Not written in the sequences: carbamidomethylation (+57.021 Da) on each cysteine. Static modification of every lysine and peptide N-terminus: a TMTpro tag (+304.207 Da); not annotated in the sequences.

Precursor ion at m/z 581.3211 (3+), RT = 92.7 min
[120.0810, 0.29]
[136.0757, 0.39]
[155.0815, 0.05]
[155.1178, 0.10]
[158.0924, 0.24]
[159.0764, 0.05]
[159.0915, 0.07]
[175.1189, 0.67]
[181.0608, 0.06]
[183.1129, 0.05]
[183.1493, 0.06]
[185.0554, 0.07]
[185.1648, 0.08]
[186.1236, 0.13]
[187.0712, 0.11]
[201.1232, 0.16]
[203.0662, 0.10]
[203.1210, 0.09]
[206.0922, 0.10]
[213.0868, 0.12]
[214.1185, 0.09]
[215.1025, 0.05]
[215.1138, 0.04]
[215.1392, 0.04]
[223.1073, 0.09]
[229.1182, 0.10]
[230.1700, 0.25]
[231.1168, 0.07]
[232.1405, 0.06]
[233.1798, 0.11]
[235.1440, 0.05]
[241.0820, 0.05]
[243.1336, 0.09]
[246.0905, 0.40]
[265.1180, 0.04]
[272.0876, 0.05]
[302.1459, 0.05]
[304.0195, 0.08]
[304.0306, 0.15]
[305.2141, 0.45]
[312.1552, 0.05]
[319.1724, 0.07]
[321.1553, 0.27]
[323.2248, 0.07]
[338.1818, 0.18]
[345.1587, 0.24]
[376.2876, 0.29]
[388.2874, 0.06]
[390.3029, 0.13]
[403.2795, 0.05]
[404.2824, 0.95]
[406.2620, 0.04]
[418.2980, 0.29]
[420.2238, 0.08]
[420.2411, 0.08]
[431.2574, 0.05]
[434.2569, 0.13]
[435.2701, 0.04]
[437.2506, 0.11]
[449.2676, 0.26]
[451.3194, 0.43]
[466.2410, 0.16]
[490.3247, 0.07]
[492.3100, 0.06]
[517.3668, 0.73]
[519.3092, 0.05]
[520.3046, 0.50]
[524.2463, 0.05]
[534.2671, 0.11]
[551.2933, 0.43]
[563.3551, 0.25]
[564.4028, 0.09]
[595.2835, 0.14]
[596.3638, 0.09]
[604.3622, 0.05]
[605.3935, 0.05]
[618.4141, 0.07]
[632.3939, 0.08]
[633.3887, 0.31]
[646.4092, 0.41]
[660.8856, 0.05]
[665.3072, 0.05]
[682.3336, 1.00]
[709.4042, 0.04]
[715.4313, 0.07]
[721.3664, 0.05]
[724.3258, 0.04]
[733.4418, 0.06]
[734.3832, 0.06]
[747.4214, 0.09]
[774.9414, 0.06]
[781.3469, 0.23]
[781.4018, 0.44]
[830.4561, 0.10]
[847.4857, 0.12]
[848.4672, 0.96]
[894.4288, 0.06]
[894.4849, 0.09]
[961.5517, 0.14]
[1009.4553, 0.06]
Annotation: 175.1189 y1 +R; 338.1818 y2 +Y; 437.2506 y3 +V; 551.2933 y4 +N; 682.3336 y5 +M; 781.4018 y6 +V; 894.4849 y7 +L; 404.2824 b1 +V; 517.3668 b2 +L; 646.4092 b3 +E; 733.4418 b4 +S; 848.4672 b5 +D; 961.5517 b6 +L; 158.0924 y1-17; 321.1553 y2-17; 420.2238 y3-17; 534.2671 y4-17; 665.3072 y5-17; 715.4313 b4-18; 830.4561 b5-18; 376.2876 a1; 618.4141 a3; 185.0554 int SD-18; 186.1236 int NV-28; 201.1232 int DL-28; 203.0662 int SD; 203.1210 int VM-28; 214.1185 int NV; 215.1392 int LE-28; 229.1182 int DL; 231.1168 int VM; 243.1336 int LE; 246.0905 int MN; 345.1587 int VMN; 136.0757 Imm-Y; 305.2141 intact tag
Likeliest peptide: VLESDLVMNVYR
Chance of being right: 99%
Modified residues: only the fixed ones; Explained intensity: 59%; Cleavages seen: 11 of 11; Protein: Fatty acid synthase (Fasn, P12785); Position in protein: 1489-1500; Species: Rattus norvegicus

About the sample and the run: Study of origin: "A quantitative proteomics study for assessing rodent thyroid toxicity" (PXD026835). The biological source of the sample is Rattus norvegicus. Experimental condition: strain: Wistar (RjHan:WI), male; material: liver; fraction: 2. The peptides come from proteins digested with trypsin. Acquired on Q Exactive HF with HCD.